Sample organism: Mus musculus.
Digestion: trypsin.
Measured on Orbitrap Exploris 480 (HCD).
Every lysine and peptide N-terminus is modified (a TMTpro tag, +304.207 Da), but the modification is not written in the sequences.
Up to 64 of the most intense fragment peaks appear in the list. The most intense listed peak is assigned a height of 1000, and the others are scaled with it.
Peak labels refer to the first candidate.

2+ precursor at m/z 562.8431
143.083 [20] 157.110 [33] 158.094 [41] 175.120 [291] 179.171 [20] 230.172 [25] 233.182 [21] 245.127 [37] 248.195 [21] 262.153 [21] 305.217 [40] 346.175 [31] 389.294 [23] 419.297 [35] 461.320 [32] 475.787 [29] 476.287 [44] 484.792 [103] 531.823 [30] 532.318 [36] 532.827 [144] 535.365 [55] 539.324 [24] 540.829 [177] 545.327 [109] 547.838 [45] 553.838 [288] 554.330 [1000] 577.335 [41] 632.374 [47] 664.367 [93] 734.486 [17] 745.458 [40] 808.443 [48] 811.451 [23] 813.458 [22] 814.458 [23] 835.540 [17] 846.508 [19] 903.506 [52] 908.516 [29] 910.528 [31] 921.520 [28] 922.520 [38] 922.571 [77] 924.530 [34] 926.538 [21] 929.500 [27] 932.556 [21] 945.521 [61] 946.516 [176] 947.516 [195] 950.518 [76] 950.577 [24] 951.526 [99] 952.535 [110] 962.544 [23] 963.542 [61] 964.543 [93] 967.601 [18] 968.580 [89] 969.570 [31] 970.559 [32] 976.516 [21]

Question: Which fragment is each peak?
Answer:
- 157.110: y1-H2O+
- 158.094: y1-NH3+
- 175.120: y1+
- 245.127: y2-NH3+
- 262.153: y2+
- 305.217: tag ion
- 346.175: y3-NH3+
- 461.320: b1+
- 475.787: b6++
- 476.287: y4+
- 553.838: precursor-H2O++
- 554.330: precursor-NH3++
- 577.335: y5+
- 632.374: b3-NH3+
- 664.367: y6+
- 745.458: b4-NH3+
- 846.508: b5-NH3+
- 932.556: b6-H2O+

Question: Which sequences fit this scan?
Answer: RSTITSR
Est. probability: 90%
Not ruled out: RSTLTSR, probability 10%
I/L variants: identical fragment masses.

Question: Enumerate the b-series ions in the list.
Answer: b1 and b6.

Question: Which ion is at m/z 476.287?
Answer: Ion y4+ is the peak at m/z 476.287: the last 4 residues (ITSR), charge 1+.

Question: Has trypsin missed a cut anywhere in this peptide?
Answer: The chain stayed uncut after R1, which makes 1.